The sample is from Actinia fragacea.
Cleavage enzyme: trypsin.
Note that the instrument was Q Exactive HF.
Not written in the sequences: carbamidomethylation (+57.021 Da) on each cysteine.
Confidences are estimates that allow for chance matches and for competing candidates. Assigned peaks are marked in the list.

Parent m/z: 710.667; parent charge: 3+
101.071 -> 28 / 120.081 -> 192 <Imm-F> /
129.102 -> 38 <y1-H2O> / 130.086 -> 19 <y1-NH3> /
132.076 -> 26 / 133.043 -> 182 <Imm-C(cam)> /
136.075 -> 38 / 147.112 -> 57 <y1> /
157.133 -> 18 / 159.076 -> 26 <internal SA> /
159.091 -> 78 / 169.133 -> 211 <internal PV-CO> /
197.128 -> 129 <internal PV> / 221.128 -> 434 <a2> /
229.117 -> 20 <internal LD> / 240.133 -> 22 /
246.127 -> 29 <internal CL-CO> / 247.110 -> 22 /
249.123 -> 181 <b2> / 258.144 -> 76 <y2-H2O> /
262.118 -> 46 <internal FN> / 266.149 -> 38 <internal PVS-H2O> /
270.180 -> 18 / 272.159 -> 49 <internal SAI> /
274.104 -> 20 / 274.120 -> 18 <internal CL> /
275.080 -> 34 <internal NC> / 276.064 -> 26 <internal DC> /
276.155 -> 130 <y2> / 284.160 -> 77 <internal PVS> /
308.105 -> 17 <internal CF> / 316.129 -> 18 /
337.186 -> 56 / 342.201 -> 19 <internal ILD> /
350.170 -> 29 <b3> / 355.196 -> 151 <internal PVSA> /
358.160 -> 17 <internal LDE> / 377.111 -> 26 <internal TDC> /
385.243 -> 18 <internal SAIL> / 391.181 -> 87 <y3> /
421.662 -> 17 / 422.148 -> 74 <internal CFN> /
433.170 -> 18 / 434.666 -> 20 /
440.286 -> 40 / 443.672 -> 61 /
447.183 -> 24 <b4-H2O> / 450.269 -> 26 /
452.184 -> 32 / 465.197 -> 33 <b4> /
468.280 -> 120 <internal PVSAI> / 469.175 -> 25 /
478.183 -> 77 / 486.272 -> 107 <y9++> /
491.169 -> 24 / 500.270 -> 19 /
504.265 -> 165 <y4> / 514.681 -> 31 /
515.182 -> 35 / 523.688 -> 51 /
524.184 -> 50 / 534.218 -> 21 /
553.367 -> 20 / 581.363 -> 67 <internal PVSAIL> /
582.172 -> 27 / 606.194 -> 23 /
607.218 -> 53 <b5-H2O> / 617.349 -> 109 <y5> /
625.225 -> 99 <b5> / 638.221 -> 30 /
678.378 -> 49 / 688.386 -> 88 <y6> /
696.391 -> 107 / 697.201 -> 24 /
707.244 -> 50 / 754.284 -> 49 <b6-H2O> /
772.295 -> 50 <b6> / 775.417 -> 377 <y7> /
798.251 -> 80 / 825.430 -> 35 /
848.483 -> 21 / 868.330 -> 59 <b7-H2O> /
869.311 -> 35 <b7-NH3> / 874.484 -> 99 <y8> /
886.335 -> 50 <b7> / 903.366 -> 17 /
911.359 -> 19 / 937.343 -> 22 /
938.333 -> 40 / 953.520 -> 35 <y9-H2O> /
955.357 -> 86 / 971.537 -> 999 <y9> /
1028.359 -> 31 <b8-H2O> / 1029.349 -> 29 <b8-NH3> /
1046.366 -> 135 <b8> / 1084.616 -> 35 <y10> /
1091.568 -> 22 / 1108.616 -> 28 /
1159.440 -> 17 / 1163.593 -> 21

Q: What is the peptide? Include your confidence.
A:
* TFTDCFNCLPVSAILDEK (secure, 99%)